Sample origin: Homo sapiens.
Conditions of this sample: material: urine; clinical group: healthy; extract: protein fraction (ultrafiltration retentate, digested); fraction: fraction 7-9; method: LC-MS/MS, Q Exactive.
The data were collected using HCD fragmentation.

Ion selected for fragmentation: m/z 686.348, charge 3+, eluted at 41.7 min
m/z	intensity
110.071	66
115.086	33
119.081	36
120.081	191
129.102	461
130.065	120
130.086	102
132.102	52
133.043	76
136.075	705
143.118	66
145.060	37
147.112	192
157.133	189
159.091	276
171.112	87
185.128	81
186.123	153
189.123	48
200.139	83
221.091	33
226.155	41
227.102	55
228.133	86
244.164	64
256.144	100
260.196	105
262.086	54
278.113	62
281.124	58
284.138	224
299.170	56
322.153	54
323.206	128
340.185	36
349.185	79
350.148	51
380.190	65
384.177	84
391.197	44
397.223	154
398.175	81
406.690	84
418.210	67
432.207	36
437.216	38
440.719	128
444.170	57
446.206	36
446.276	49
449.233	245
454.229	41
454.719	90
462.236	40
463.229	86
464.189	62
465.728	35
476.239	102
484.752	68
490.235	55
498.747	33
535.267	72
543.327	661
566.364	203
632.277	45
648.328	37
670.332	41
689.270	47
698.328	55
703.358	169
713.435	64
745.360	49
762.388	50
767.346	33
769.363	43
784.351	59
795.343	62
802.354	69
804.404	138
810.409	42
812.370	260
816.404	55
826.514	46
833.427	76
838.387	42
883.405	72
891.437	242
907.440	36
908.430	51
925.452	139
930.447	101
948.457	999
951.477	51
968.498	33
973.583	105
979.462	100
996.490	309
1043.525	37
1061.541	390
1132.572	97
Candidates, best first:
  YGKWYNLAIGSTC(+57.02)PWLK (99%)
Modifications: carbamidomethylation on C13
Chemical formula: C98H141N23O24S
Monoisotopic mass: 2056.0241 Da
Explained intensity: 74%
Bonds covered: 15 of 16
Species: Homo sapiens
Observed mass: 2056.022 Da
Residues the ladder does not order: Y1-G2
Assignments: y1-H2O at 129.102; y1-NH3 at 130.086; imm C(cam) at 133.043; imm Y at 136.075; IG-CO internal at 143.118; GS internal at 145.060; y1 at 147.112; LA-CO internal at 157.133; imm W at 159.091; IG internal at 171.112; LA internal at 185.128; GK internal at 186.123; NL-CO internal at 200.139; b2 at 221.091; NL internal at 228.133; PW-CO internal at 256.144; y2 at 260.196; TC(+57.02) internal at 262.086; YN internal at 278.113; PW internal at 284.138; NLA internal at 299.170; WY-CO internal at 322.153; b3 at 349.185; WY internal at 350.148; YNL internal at 391.197; PWL internal at 397.223; b6-NH3 2+ at 398.175; b6 2+ at 406.690; y7-H2O 2+ at 437.216; C(+57.02)PW internal at 444.170; y3 at 446.276; b7-H2O 2+ at 454.229; b7-NH3 2+ at 454.719; YNLA internal at 462.236; b7 2+ at 463.229; WYN internal at 464.189; y8-H2O 2+ at 465.728; b8-NH3 2+ at 490.235; b8 2+ at 498.747; b4 at 535.267; y4 at 543.327; a5 at 670.332; b5 at 698.328; y5 at 703.358; b6-NH3 at 795.343; y6 at 804.404; b6 at 812.370; y7 at 891.437; b7-H2O at 907.440; b7-NH3 at 908.430; b7 at 925.452; y8-H2O at 930.447; y8 at 948.457; a8 at 968.498; b8-NH3 at 979.462; b8 at 996.490; y9-H2O at 1043.525; y9 at 1061.541; y10 at 1132.572